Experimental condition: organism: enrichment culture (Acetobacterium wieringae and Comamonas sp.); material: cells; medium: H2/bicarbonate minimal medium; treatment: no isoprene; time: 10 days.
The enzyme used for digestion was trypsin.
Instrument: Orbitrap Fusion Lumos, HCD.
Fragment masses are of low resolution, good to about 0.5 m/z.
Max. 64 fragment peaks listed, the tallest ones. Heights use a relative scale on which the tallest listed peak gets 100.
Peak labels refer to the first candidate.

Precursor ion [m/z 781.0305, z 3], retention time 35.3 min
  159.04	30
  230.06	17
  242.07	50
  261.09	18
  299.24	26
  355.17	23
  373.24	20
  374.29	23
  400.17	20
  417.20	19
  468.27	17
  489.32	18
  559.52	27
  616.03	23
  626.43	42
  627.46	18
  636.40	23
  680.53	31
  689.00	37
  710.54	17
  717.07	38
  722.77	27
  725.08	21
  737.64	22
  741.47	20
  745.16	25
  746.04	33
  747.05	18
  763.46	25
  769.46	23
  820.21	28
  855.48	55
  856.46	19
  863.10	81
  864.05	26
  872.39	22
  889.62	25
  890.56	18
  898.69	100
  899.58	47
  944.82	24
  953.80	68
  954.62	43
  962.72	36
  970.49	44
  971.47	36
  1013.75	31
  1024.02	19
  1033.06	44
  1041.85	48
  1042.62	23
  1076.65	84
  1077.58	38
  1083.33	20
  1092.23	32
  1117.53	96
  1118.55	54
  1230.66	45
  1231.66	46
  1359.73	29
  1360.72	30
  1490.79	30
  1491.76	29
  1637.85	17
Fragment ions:
* 374.29 = y3 +KVK
* 489.32 = y4 +D
* 626.43 = y5 +H
* 741.47 = y6 +D
* 855.48 = y7 +N
* 970.49 = y8 +D
* 1117.53 = y9 +F
* 559.52 = y9++
* 1230.66 = y10 +L
* 616.03 = y10++
* 1359.73 = y11 +E
* 680.53 = y11++
* 1490.79 = y12 +M
* 746.04 = y12++
* 1637.85 = y13 +F
* 863.10 = y14++ +S
* 898.69 = y15++ +A
* 962.72 = y16++ +Q
* 1041.85 = y18++ +GT
* 1092.23 = y19++ +T
* 159.04 = b2 +GT
* 889.62 = y15-H2O++
* 299.24 = b4-H2O
* 400.17 = b5-H2O
* 627.46 = y5 isotope
* 856.46 = y7 isotope
* 1118.55 = y9 isotope
* 1360.72 = y11 isotope
* 1491.76 = y12 isotope
Proposed peptide: GTTGTQASFMELFDNDHDKVK 99%
PTMs: none
Molecular formula: C100H153N27O36S
Theoretical neutral mass: 2340.0692 Da
Matched intensity: 51%
Bonds covered: 16 of 20
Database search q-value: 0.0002
Measured neutral mass: 2340.070 Da